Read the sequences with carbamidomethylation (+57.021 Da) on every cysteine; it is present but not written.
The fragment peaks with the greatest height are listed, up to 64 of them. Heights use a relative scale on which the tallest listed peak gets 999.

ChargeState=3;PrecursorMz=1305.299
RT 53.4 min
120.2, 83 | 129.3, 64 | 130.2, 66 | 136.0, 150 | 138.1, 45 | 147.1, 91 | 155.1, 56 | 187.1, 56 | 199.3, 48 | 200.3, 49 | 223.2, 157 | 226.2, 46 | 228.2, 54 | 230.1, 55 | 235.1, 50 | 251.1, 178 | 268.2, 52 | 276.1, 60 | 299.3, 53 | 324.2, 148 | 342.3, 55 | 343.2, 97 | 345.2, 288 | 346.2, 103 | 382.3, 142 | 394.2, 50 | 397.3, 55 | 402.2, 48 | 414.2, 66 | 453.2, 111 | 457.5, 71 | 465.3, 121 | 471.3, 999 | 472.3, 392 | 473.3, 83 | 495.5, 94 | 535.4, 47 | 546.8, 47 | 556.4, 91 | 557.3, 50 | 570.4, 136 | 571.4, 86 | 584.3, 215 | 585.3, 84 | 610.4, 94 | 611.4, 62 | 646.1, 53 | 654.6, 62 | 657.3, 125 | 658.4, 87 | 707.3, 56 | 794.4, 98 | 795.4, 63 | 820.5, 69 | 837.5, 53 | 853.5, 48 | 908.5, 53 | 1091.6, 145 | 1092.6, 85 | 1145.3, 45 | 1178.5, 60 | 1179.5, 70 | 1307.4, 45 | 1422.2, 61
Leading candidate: FWHLPGINIDNLAYGFAYDDVADQSPSLHSPQPTK
How sure: very likely
Mods: none; Elemental formula: C180H257N45O54; Backbone bonds with an ion: 10 of 34; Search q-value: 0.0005; Neutral mass: 3912.875 Da; Order not fixed by the main ion series: F1-H3, P5-Q24, P26-L28, P33-T34
Matched peaks: 147.1: y1+, 345.2: y3+, 473.3: y4+, 570.4: y5+, 657.3: y6+, 794.4: y7+, 1091.6: y10+, 1178.5: y11+, 471.3: b3+, 584.3: b4+, 130.2: y1-NH3+, 230.1: y2-H2O+, 453.2: b3-H2O+, 556.4: a4+, 136.0: imm. Y, 472.3: b3+ isotope, 585.3: b4+ isotope, 795.4: y7+ isotope, 1092.6: y10+ isotope

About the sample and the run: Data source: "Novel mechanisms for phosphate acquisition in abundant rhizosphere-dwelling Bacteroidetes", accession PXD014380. organism=Flavobacterium sp. 316. The proteins had been digested by trypsin. MS used: Orbitrap Fusion ETD. Expect fragment mass errors of up to 0.5 m/z.